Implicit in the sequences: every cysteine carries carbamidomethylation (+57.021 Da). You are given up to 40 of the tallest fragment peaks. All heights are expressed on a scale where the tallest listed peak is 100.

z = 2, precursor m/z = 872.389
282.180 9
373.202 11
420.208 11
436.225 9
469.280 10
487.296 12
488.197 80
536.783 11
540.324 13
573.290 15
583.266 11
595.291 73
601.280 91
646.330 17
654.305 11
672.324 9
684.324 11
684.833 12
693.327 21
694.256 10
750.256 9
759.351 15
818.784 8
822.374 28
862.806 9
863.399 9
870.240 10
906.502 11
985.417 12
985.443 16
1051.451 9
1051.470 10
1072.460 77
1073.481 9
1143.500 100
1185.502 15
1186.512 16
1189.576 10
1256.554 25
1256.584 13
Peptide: TGEEAIASYEISCDAK, 0.90
Monoisotopic mass: 1742.7669 Da
Bonds covered: 6 of 15
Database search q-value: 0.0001
Protein's organism: Candidatus Lokiarchaeum
Observed mass: 1742.763 Da
Order not shown by the fragments: T1-A5, I11-K16
Ions assigned:
  488.20 b5
  573.29 a6
  583.27 b6-H2O
  601.28 b6
  654.31 b7-H2O
  672.32 b7
  693.33 y6
  759.35 b8
  822.37 y7
  863.40 parent-H2O++
  985.42 y8
  1051.45 b10
  1072.46 y9
  1143.50 y10
  1256.58 y11

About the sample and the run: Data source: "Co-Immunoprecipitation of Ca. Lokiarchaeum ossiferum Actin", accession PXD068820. Sample: Candidatus Lokiarchaeum ossiferum. Sample conditions: material: formaldehyde-crosslinked cell lysate; treatment: anti-Lokiactin antibody pull-down; extract: immunoprecipitation, on-bead digest. Proteins were subjected to digestion with trypsin. For these measurements the instrument was timsTOF HT.